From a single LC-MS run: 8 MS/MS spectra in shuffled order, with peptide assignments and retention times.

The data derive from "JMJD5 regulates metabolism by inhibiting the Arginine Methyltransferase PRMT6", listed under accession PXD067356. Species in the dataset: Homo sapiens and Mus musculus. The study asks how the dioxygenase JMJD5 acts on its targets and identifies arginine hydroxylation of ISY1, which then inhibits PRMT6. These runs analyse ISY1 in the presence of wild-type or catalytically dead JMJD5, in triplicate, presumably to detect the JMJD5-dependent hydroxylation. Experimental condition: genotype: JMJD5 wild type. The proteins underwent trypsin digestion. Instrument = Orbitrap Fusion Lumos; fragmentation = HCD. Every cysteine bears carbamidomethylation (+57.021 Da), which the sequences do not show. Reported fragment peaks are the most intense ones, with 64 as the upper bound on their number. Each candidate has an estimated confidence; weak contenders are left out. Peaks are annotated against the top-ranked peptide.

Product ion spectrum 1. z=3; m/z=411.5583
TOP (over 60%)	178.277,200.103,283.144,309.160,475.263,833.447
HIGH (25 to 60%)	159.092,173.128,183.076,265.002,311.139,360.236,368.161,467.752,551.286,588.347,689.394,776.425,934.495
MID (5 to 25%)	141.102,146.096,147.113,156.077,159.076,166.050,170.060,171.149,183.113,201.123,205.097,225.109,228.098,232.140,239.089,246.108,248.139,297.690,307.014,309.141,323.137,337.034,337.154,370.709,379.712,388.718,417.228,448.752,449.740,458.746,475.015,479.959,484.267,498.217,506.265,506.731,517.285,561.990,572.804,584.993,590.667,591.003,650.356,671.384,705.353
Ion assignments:
m/z 147.11: y1 +K
m/z 360.24: y3 +GR
m/z 475.26: y4 +N[Deamidated]
m/z 588.35: y5 +L
m/z 689.39: y6 +T
m/z 776.43: y7 +S
m/z 388.72: y7 2+
m/z 833.45: y8 +G
m/z 417.23: y8 2+
m/z 934.50: y9 +T
m/z 467.75: y9 2+
m/z 517.29: y10 2+ +V
m/z 200.10: b2 +AQ
m/z 671.38: y6-H2O
m/z 379.71: y7-H2O 2+
m/z 458.75: y9-H2O 2+
m/z 572.80: y11-NH3 2+
m/z 183.08: b2-NH3
m/z 228.10: internal TGS-H2O
m/z 246.11: internal TGS
Candidate sequences:
#1 AQVTGSTLN[Deamidated]GRK: secure, 99%
Elution time: 17.7 minutes

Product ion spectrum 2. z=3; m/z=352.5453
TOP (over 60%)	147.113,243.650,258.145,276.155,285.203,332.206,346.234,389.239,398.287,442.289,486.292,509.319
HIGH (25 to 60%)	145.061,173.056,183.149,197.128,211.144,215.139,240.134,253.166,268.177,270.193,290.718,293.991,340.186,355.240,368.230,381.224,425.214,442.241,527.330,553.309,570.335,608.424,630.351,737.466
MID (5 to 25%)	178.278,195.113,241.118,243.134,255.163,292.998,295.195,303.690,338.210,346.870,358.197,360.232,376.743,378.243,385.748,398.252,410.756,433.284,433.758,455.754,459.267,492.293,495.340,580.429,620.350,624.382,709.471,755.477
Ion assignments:
m/z 147.11: y1 +K
m/z 276.16: y2 +E
m/z 389.24: y3 +L
m/z 486.29: y4 +P
m/z 243.65: y4 2+
m/z 385.75: y6 2+ +RK
m/z 442.29: y7 2+ +L
m/z 295.20: y7 3+
m/z 173.06: b1 +[Carbamyl]-E
m/z 442.24: b3 +LR
m/z 570.34: b4 +K
m/z 376.74: y6-H2O 2+
m/z 433.28: y7-H2O 2+
m/z 425.21: b3-NH3
m/z 553.31: b4-NH3
m/z 145.06: a1
m/z 258.15: a2
m/z 346.87: precursor-NH3 3+
m/z 340.19: internal PLE
m/z 398.29: internal LRK
m/z 495.34: internal LRKP
Candidate sequences:
#1 [Carbamyl]-ELRKPLEK: probable, 90%
Elution time: 21.8 minutes

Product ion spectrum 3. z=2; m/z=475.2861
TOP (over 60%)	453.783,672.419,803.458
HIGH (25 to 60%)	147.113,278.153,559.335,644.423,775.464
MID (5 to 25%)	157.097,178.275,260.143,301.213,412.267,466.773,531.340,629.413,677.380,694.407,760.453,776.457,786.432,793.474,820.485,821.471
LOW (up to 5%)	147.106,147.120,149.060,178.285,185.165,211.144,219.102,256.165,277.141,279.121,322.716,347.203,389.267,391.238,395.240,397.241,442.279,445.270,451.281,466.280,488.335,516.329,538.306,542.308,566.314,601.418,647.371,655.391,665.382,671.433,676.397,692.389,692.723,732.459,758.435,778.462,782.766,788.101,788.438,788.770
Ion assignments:
m/z 147.11: y1 +K
m/z 278.15: y2 +M
m/z 391.24: y3 +L
m/z 538.31: y4 +F
m/z 694.41: y5 +R
m/z 793.47: y6 +V
m/z 397.24: y6 2+
m/z 157.10: b1 +[Carbamyl]-L
m/z 256.17: b2 +V
m/z 412.27: b3 +R
m/z 559.34: b4 +F
m/z 672.42: b5 +L
m/z 803.46: b6 +M
m/z 260.14: y2-H2O
m/z 677.38: y5-NH3
m/z 395.24: b3-NH3
m/z 542.31: b4-NH3
m/z 655.39: b5-NH3
m/z 786.43: b6-NH3
m/z 531.34: a4
m/z 644.42: a5
m/z 775.46: a6
m/z 466.28: precursor-H2O 2+
m/z 466.77: precursor-NH3 2+
m/z 516.33: internal VRFL
Candidate sequences:
#1 [Carbamyl]-LVRFLMK: probable, 90%
Elution time: 49.0 minutes

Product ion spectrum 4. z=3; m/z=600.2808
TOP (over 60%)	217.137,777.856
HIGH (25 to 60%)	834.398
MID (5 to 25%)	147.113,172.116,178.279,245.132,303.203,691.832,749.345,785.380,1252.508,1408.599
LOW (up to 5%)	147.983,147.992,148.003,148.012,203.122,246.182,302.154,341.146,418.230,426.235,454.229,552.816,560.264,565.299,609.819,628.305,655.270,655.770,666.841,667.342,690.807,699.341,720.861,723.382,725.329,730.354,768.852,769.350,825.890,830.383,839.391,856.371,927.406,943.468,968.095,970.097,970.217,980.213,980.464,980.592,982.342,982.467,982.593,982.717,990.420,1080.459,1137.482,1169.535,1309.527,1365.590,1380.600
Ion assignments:
m/z 147.11: y1 +K
m/z 246.18: y2 +V
m/z 303.20: y3 +G
m/z 418.23: y4 +D
m/z 565.30: y5 +F
m/z 725.33: y6 +C
m/z 856.37: y7 +M
m/z 927.41: y8 +A
m/z 1169.54: y10 +LE
m/z 691.83: y12 2+ +GR
m/z 749.35: y13 2+ +N[Deamidated]
m/z 777.86: y14 2+ +G
m/z 834.40: y15 2+ +L
m/z 245.13: b2 +ML
m/z 302.15: b3 +G
m/z 943.47: b9
m/z 768.85: y14-H2O 2+
m/z 769.35: y14-NH3 2+
m/z 825.89: y15-NH3 2+
m/z 217.14: a2
Candidate sequences:
#1 MLGN[Deamidated]GRLEAMCFDGVK: secure, 99%
Elution time: 40.6 minutes

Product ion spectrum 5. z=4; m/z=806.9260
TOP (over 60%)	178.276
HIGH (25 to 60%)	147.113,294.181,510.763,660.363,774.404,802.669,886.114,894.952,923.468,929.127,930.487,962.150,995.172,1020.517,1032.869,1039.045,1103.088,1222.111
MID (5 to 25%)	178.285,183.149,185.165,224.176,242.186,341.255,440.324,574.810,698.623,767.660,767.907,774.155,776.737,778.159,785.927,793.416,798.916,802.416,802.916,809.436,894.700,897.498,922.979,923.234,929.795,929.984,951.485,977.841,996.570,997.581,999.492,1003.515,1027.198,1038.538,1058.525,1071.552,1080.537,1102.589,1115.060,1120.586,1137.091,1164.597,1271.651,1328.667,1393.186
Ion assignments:
m/z 147.11: y1 +K
m/z 294.18: y2 +F
m/z 923.47: y8
m/z 1020.52: y9 +P
m/z 510.76: y9 2+
m/z 574.81: y10 2+ +K
m/z 1058.53: y18 2+
m/z 1115.06: y19 2+ +L
m/z 1164.60: y20 2+ +V
m/z 776.74: y20 3+
m/z 1222.11: y21 2+ +D
m/z 1271.65: y22 2+ +V
m/z 1328.67: y23 2+ +N
m/z 886.11: y23 3+
m/z 1393.19: y24 2+ +E
m/z 929.13: y24 3+
m/z 962.15: y25 3+ +V
m/z 995.17: y26 3+ +V
m/z 1032.87: y27 3+ +L
m/z 242.19: b2 +KL
m/z 341.26: b3 +V
m/z 440.32: b4 +V
m/z 897.50: b8
m/z 996.57: b9 +V
m/z 1039.05: b18 2+
m/z 1103.09: b19 2+ +K
m/z 977.84: b26 3+
m/z 999.49: y17-NH3 2+
m/z 224.18: b2-H2O
m/z 802.42: precursor-H2O 4+
m/z 802.67: precursor-NH3 4+
m/z 802.92: precursor-NH3 4+ isotope
m/z 997.58: b9 isotope
Candidate sequences:
#1 KLVVENVDVLTQ[Deamidated]MRTSFDKPDQMAALFK: probable, 85%
#2 anything else: outside chance, 15%
Elution time: 50.1 minutes

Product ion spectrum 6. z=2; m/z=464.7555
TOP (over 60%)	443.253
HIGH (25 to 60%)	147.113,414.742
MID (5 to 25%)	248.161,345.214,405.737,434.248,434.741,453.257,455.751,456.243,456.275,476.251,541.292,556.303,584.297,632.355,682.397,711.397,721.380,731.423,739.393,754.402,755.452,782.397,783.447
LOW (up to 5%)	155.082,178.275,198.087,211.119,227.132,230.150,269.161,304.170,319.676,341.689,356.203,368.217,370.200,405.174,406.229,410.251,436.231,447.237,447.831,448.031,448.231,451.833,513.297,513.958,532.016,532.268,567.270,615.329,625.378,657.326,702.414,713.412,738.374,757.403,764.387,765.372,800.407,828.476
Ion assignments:
m/z 147.11: y1 +K
m/z 248.16: y2 +T
m/z 345.21: y3 +P
m/z 476.25: y4 +M
m/z 632.36: y5 +R
m/z 731.42: y6 +V
m/z 828.48: y7 +P
m/z 414.74: y7 2+
m/z 198.09: b2 +[Carbamyl]-GP
m/z 453.26: b4 +VR
m/z 227.13: b4 2+
m/z 584.30: b5 +M
m/z 782.40: b7 +PT
m/z 230.15: y2-H2O
m/z 615.33: y5-NH3
m/z 713.41: y6-H2O
m/z 405.74: y7-H2O 2+
m/z 406.23: y7-NH3 2+
m/z 436.23: b4-NH3
m/z 567.27: b5-NH3
m/z 764.39: b7-H2O
m/z 765.37: b7-NH3
m/z 269.16: a3
m/z 556.30: a5
m/z 754.40: a7
m/z 455.75: precursor-H2O 2+
m/z 456.24: precursor-NH3 2+
Candidate sequences:
#1 [Carbamyl]-GPVRMPTK: probable, 90%
Elution time: 25.7 minutes

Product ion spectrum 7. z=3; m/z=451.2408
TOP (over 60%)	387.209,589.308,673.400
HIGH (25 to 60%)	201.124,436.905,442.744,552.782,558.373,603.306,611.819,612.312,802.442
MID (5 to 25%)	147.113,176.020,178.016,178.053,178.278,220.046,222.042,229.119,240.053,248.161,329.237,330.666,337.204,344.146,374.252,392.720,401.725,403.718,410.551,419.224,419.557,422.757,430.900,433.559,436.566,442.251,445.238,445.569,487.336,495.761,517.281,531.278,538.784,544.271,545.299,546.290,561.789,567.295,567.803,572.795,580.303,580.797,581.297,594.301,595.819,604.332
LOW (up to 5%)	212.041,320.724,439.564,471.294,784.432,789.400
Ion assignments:
m/z 147.11: y1 +K
m/z 248.16: y2 +T
m/z 546.29: y5 +PSN
m/z 604.33: y10 2+
m/z 403.72: b6 2+
m/z 495.76: b8 2+ +PS
m/z 552.78: b9 2+ +N
m/z 603.31: b10 2+ +T
m/z 545.30: y9-NH3 2+
m/z 595.82: y10-NH3 2+
m/z 789.40: b6-NH3
m/z 544.27: b9-NH3 2+
m/z 594.30: b10-H2O 2+
m/z 445.24: precursor-H2O 3+
m/z 445.57: precursor-NH3 3+
Candidate sequences:
#1 [Carbamyl]-TTTRFRPSNTK: probable, 85%
#2 anything else: outside chance, 15%
Elution time: 19.5 minutes

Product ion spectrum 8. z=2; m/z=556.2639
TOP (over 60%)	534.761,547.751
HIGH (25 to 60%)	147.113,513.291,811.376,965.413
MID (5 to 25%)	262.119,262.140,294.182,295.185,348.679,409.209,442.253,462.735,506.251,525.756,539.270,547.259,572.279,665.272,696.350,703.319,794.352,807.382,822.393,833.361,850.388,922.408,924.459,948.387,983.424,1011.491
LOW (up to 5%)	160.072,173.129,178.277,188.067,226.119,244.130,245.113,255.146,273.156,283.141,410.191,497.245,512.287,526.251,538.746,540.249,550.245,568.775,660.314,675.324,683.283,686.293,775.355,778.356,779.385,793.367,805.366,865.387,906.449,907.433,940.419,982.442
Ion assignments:
m/z 147.11: y1 +K
m/z 262.14: y2 +D
m/z 409.21: y3 +F
m/z 540.25: y4 +M
m/z 696.35: y5 +R
m/z 348.68: y5 2+
m/z 811.38: y6 +D
m/z 924.46: y7 +I
m/z 462.74: y7 2+
m/z 1011.49: y8 +S
m/z 506.25: y8 2+
m/z 188.07: b2 +[Carbamyl]-GS
m/z 572.28: b5 +IDR
m/z 703.32: b6 +M
m/z 850.39: b7 +F
m/z 965.41: b8 +D
m/z 244.13: y2-H2O
m/z 245.11: y2-NH3
m/z 793.37: y6-H2O
m/z 794.35: y6-NH3
m/z 906.45: y7-H2O
m/z 907.43: y7-NH3
m/z 497.25: y8-H2O 2+
m/z 283.14: b3-H2O
m/z 686.29: b6-NH3
m/z 833.36: b7-NH3
m/z 948.39: b8-NH3
m/z 160.07: a2
m/z 273.16: a3
m/z 675.32: a6
m/z 822.39: a7
m/z 547.26: precursor-H2O 2+
m/z 547.75: precursor-NH3 2+
m/z 550.25: internal DRMF
Candidate sequences:
#1 [Carbamyl]-GSIDRMFDK: probable, 85%
#2 anything else: outside chance, 15%
Elution time: 34.5 minutes